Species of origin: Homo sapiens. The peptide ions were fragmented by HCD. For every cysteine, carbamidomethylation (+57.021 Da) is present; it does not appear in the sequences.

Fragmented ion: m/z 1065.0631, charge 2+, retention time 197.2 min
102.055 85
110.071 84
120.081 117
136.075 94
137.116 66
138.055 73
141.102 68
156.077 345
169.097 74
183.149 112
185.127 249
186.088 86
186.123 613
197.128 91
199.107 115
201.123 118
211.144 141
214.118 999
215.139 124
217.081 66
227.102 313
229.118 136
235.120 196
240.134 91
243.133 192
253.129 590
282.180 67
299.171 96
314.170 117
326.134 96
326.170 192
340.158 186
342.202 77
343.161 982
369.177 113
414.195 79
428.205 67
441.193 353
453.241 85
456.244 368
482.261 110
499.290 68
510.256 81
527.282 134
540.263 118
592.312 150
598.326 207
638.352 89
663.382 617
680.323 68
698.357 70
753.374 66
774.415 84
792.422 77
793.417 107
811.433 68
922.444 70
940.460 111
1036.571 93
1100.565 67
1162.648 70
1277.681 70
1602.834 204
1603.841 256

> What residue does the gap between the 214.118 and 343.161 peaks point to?
The observed gap, 129.043, agrees with the residue mass of glutamate (E), 129.043.

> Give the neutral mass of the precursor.
2128.112 Da. Working: subtract the proton mass 1.00728 from the m/z, then multiply by 2.

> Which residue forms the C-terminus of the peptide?
That is histidine (H).

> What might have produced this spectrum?
1. NVELAPEVDVGTLEPLLSPH: 0.99

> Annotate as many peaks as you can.
156.077 [y1], 253.129 [y2], 340.158 [y3], 453.241 [y4], 663.382 [y6], 792.422 [y7], 1162.648 [y11], 1277.681 [y12], 1602.834 [y15], 214.118 [b2], 343.161 [b3], 456.244 [b4], 527.282 [b5], 753.374 [b7], 235.120 [y2-H2O], 774.415 [y7-H2O], 326.134 [b3-NH3], 510.256 [b5-NH3], 186.123 [a2], 499.290 [a5], 141.102 [internal-AP-CO], 169.097 [internal-AP], 183.149 [internal-PL-CO], 185.127 [internal-LA], 197.128 [internal-TL-H2O], 199.107 [internal-PE-CO], 201.123 [internal-LS], 211.144 [internal-PL], 215.139 [internal-TL], 227.102 [internal-PE], 229.118 [internal-VE], 243.133 [internal-EL], 282.180 [internal-LAP], 314.170 [internal-ELA], 326.170 [internal-PEV], 342.202 [internal-VEL], 540.263 [internal-PEVDV], 102.055 [immonium E], 110.071 [immonium H], 1603.841 [y15 13C]